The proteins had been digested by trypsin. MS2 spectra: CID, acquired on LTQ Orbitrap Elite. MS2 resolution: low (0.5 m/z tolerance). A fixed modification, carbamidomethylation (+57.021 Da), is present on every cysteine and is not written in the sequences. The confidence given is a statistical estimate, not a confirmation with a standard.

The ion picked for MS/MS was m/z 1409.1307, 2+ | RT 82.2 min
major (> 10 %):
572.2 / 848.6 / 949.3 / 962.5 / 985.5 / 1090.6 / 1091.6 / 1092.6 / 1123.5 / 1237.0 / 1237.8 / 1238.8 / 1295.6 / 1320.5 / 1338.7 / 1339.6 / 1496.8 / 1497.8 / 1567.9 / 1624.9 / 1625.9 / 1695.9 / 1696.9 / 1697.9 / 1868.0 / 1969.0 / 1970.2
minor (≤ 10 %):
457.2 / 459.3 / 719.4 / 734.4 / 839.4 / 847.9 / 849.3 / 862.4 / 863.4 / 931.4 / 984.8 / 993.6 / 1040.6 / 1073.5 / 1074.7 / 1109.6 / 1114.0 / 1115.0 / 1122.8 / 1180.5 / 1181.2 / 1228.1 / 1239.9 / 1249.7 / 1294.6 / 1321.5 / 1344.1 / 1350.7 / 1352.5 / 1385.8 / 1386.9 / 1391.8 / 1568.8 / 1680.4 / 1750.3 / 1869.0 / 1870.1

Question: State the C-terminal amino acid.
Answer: Lysine (K).

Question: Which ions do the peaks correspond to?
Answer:
734.4 y_6
848.6 y_16^2+
849.3 b_7
862.4 y_7
985.5 y_19^2+
993.6 y_8
1040.6 y_20-H2O^2+
1073.5 y_9-NH3
1074.7 y_9-NH3 13C
1090.6 y_9
1091.6 y_9 13C
1180.5 y_22^2+
1228.1 y_23-H2O^2+
1237.8 y_10
1238.8 y_10 13C
1294.6 y_24^2+
1338.7 y_11
1339.6 y_11 13C
1352.5 y_25^2+
1391.8 y_12-H2O
1496.8 y_13
1567.9 y_14
1568.8 y_14 13C
1624.9 y_15
1625.9 y_15 13C
1695.9 y_16
1696.9 y_16 13C
1868.0 y_18
1869.0 y_18 13C
1969.0 y_19
1970.2 y_19 13C

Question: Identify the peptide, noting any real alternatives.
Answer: [Carbamyl]-ADDLDFETGDAGASATFPMQCSALRK
Probability: 0.85
Not ruled out: something unlisted [0.15]

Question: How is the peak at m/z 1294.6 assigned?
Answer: m/z 1294.6 represents y_24^2+, namely the last 24 residues (DLDFETGDAGASATFPMQCSALRK), charge 2+.

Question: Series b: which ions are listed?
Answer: b7.